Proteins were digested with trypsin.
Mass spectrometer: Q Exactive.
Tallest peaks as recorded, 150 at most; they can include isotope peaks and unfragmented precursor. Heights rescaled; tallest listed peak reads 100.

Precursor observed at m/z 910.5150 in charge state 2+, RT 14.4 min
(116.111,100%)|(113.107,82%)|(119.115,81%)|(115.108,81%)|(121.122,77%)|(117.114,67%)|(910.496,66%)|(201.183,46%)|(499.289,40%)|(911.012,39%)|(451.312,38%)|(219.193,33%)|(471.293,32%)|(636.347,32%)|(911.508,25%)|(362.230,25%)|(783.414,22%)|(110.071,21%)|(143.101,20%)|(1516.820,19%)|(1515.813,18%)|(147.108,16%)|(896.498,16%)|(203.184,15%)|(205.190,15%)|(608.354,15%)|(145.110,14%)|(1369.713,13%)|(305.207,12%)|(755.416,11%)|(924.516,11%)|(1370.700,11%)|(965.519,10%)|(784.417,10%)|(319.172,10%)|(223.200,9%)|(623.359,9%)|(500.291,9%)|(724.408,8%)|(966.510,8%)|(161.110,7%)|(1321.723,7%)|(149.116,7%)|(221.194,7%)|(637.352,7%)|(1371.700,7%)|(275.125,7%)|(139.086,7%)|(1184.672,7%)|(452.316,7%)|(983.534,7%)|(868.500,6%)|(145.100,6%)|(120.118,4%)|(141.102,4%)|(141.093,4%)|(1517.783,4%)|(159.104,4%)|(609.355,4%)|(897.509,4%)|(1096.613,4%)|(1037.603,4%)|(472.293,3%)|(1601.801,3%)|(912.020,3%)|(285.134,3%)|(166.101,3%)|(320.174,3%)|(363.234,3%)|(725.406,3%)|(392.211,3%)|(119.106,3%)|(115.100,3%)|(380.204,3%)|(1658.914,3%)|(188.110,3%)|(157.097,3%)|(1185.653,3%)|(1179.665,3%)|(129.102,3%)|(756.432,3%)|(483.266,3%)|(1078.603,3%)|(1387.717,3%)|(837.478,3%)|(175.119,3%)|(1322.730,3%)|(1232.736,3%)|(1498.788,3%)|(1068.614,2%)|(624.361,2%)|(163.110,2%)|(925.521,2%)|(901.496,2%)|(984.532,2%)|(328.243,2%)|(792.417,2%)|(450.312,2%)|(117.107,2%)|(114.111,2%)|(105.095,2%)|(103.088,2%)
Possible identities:
1. (itraq8)-GHHFLSITGDK(itraq8) (prob. 99%)
Mods: an iTRAQ 8-plex tag on the N-terminus and an iTRAQ 8-plex tag on K11; Molecular formula: C68[13C]14H130N22[15N]2O22; Calculated monoisotopic mass: 1819.0202 Da; Matched intensity: 65%; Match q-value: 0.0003; Protein match: Warm temperature acclimation-related 65kDa protein (E1U3C1)
Explained peaks:
- 110.071: immonium H
- 113.107: reporter ion
- 114.111: reporter ion
- 115.108: reporter ion
- 116.111: reporter ion
- 117.107: reporter ion
- 117.114: reporter ion
- 119.106: reporter ion
- 119.115: reporter ion
- 120.118: reporter ion
- 121.122: reporter ion
- 275.125: HH internal
- 285.134: HF internal
- 362.230: b1
- 363.234: b1 iso1
- 451.312: y1
- 452.316: y1 iso1
- 471.293: a2
- 472.293: a2 iso1
- 483.266: b6-18^2
- 499.289: b2
- 500.291: b2 iso1
- 608.354: a3
- 609.355: a3 iso1
- 623.359: y3
- 624.361: y3 iso1
- 636.347: b3
- 637.352: b3 iso1
- 724.408: y4
- 725.406: y4 iso1
- 755.416: a4
- 783.414: b4
- 784.417: b4 iso1
- 868.500: a5
- 896.498: b5
- 897.509: b5 iso1
- 901.496: p-18^2
- 924.516: y6
- 925.521: y6 iso1
- 965.519: b6-18
- 983.534: b6
- 984.532: b6 iso1
- 1037.603: y7
- 1068.614: a7
- 1078.603: b7-18
- 1096.613: b7
- 1184.672: y8
- 1321.723: y9
- 1322.730: y9 iso1
- 1369.713: b10